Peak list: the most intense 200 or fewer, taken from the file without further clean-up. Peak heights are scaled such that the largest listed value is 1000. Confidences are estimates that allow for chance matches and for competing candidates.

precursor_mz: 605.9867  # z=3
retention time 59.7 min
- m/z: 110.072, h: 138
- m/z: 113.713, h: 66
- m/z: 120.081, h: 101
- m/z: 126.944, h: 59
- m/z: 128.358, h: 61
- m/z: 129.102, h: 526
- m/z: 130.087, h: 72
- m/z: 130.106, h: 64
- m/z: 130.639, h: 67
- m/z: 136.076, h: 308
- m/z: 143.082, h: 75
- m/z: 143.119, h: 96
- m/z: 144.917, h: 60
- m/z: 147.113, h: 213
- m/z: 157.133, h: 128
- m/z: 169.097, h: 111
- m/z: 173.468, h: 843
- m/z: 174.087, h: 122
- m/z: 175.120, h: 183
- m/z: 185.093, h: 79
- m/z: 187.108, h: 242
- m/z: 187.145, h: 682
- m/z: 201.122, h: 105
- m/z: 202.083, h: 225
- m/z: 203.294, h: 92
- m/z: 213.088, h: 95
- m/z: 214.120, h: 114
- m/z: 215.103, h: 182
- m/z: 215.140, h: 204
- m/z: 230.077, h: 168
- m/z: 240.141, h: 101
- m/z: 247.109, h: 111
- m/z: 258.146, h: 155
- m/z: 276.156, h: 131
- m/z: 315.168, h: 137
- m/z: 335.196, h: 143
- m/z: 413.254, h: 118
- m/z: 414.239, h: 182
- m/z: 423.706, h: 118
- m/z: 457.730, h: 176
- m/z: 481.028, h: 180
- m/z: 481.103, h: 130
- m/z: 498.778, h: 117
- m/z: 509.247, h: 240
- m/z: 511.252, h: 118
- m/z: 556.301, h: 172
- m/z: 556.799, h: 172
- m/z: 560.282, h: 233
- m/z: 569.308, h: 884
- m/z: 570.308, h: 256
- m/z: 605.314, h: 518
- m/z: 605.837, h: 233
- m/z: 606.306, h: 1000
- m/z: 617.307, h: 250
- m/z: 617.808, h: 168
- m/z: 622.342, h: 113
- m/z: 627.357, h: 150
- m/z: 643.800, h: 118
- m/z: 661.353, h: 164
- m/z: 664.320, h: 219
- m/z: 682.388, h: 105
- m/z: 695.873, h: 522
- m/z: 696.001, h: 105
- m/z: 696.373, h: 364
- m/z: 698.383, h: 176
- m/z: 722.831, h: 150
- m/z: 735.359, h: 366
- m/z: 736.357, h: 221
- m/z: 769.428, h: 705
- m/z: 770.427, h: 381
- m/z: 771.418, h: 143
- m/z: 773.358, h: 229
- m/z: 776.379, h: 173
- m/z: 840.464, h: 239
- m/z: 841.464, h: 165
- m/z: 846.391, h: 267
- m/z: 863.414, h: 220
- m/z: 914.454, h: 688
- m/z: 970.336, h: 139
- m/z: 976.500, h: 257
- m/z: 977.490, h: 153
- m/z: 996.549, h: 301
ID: VDKAAAAAAALQAK(cm)SDEK [70%]
Measured neutral mass: 1814.938 Da
Peak identities: y1-H2O at 129.102; y1-NH3 at 130.087; y1-H2O 13C at 130.106; y1 at 147.113; a2 at 187.108; internal AAA at 214.120; b2 at 215.103; y2-H2O at 258.146; y2 at 276.156; internal DKA at 315.168; b4 at 414.239; y7-NH3 2+ at 423.706; b6 at 556.301; b7 at 627.357; b14-NH3 2+ at 661.353; y5 at 664.320; b8 at 698.383; y6 at 735.359; y6 13C at 736.357; b9 at 769.428; b9 13C at 770.427; b10 at 840.464; b10 13C at 841.464; y7-NH3 at 846.391; y7 at 863.414; y8 at 976.500

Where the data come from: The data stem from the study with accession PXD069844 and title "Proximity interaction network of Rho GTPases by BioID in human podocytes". Sample species: Homo sapiens. Recorded for this sample: material: immortalized podocytes, streptavidin pulldown; treatment: BioID bait Cdc42; genotype: wild type. The digest was prepared with trypsin. Measurements were performed with Orbitrap Fusion as the instrument.